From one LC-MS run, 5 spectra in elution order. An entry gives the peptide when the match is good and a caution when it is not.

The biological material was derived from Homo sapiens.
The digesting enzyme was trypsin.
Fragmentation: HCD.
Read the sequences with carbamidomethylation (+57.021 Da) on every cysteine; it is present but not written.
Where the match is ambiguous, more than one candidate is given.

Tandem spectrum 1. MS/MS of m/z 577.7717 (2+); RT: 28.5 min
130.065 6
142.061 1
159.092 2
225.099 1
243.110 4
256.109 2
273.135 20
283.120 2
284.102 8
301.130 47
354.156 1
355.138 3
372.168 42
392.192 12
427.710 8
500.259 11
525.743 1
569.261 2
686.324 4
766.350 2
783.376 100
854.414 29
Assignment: NWAPGEPNNR, probability 0.90
Share of listed intensity explained: 95%
Neutral mass: 1153.529 Da
Residues whose order the peaks leave open: N1-W2, G5-E6, P7-R10
Peak labels: 159.09 -> imm W, 273.14 -> a2, 283.12 -> b2-H2O, 284.10 -> b2-NH3, 301.13 -> b2, 354.16 -> b3-H2O, 355.14 -> b3-NH3, 372.17 -> b3, 392.19 -> y7++, 427.71 -> y8++, 500.26 -> y4, 569.26 -> precursor-NH3++, 686.32 -> y6, 766.35 -> y7-NH3, 783.38 -> y7, 854.41 -> y8

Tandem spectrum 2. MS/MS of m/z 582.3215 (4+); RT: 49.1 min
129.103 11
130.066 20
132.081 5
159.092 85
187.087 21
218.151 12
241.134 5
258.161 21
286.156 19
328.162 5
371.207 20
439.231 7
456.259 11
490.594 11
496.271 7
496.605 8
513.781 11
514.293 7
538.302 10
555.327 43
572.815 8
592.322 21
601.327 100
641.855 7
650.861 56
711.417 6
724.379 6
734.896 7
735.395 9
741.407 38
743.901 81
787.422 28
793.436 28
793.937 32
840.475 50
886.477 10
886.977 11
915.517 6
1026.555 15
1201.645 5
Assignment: KVNNVWVWVGTQKPLTEEAK, probability 0.99
Share of listed intensity explained: 91%
Neutral mass: 2325.257 Da
Residues whose order the peaks leave open: K1-N4, T11-Q12, P14-E18, A19-K20
Peak labels: 129.10 -> y1-H2O, 159.09 -> imm W, 218.15 -> y2, 258.16 -> int(VW-CO), 286.16 -> int(VW), 328.16 -> int(VNN), 371.21 -> b6++, 439.23 -> b4-NH3, 456.26 -> b4, 496.27 -> y13+++, 496.61 -> y13+++ isotope, 513.78 -> b8++, 538.30 -> b5-NH3, 555.33 -> b5, 572.82 -> y10++, 592.32 -> y11-H2O++, 601.33 -> y11++, 641.86 -> y12-H2O++, 650.86 -> y12++, 724.38 -> b6-NH3, 734.90 -> y13-H2O++, 735.40 -> y13-H2O++ isotope, 741.41 -> b6, 743.90 -> y13++, 787.42 -> y7, 793.44 -> y14++, 793.94 -> y14++ isotope, 840.48 -> b7, 886.48 -> y15++, 886.98 -> y15++ isotope, 915.52 -> y8, 1026.56 -> b8, 1201.65 -> y11

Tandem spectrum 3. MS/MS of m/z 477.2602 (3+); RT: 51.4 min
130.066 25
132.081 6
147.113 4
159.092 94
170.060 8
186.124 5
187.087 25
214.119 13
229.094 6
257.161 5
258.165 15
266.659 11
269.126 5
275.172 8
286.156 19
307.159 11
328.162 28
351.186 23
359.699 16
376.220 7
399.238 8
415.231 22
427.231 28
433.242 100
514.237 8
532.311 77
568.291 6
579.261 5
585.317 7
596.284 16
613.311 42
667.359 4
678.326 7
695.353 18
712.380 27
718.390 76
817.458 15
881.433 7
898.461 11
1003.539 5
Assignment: VNNVWVWVGTQK, probability 0.99
Share of listed intensity explained: 85%
Neutral mass: 1428.759 Da
Residues whose order the peaks leave open: V1-N2
Peak labels: 147.11 -> y1, 159.09 -> imm W, 186.12 -> a2, 214.12 -> b2, 229.09 -> int(NN), 257.16 -> y2-H2O, 266.66 -> y5++, 275.17 -> y2, 286.16 -> int(VW), 328.16 -> b3, 351.19 -> y6-NH3++, 359.70 -> y6++, 376.22 -> y3, 399.24 -> a4, 415.23 -> y4-H2O, 427.23 -> b4, 433.24 -> y4, 532.31 -> y5, 585.32 -> a5, 596.28 -> b5-NH3, 613.31 -> b5, 695.35 -> b6-NH3, 712.38 -> b6, 718.39 -> y6, 817.46 -> y7, 881.43 -> b7-NH3, 898.46 -> b7, 1003.54 -> y8

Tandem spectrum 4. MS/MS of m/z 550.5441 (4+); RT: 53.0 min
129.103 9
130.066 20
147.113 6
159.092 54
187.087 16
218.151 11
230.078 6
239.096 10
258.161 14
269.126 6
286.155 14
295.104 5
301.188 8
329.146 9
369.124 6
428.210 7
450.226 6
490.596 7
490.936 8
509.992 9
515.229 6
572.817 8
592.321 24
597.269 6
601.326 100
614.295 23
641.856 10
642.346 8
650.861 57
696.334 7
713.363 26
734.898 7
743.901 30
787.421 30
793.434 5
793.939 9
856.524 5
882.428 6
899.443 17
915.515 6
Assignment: VN[+0.9840]NVWVWVGTQKPLTEEAK, probability 0.60 / VNN[+0.9840]VWVWVGTQKPLTEEAK, probability 0.40
Neutral mass: 2198.147 Da
Peak labels, taking the likeliest candidate: 129.10 -> y1-H2O, 147.11 -> y1, 159.09 -> imm W, 218.15 -> y2, 230.08 -> int(N[+0.9840]N), 258.16 -> int(VW-CO), 286.16 -> int(VW), 329.15 -> b3, 515.23 -> int(N[+0.9840]NVW), 572.82 -> y10++, 592.32 -> y11-H2O++, 597.27 -> b5-NH3, 601.33 -> y11++, 614.30 -> b5, 641.86 -> y12-H2O++, 642.35 -> y12-NH3++, 650.86 -> y12++, 696.33 -> b6-NH3, 713.36 -> b6, 734.90 -> y13-H2O++, 743.90 -> y13++, 787.42 -> y7, 793.43 -> y14++, 793.94 -> y14++ isotope, 899.44 -> b7, 915.52 -> y8

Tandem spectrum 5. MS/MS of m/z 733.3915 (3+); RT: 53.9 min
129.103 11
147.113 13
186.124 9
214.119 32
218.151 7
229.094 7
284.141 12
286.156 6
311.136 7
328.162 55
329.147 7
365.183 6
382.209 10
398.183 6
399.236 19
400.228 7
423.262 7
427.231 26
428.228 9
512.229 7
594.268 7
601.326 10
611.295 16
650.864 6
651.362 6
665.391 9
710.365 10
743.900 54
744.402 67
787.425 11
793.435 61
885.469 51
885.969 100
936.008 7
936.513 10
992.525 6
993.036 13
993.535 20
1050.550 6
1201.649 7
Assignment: VNNVWVWVGTQKPLTEEAK, probability 0.99
Share of listed intensity explained: 63%
Neutral mass: 2197.153 Da
Residues whose order the peaks leave open: V1-N2, G9-K12, P13-E17
Peak labels: 129.10 -> y1-H2O, 147.11 -> y1, 186.12 -> a2, 214.12 -> b2, 218.15 -> y2, 229.09 -> int(NN), 286.16 -> int(VW), 311.14 -> b3-NH3, 328.16 -> b3, 399.24 -> a4, 427.23 -> b4, 601.33 -> y11++, 650.86 -> y12++, 651.36 -> y12++ isotope, 743.90 -> y13++, 744.40 -> y13++ isotope, 787.43 -> y7, 793.44 -> y14++, 936.01 -> y16++, 936.51 -> y16++ isotope, 993.04 -> y17++, 993.54 -> y17++ isotope, 1201.65 -> y11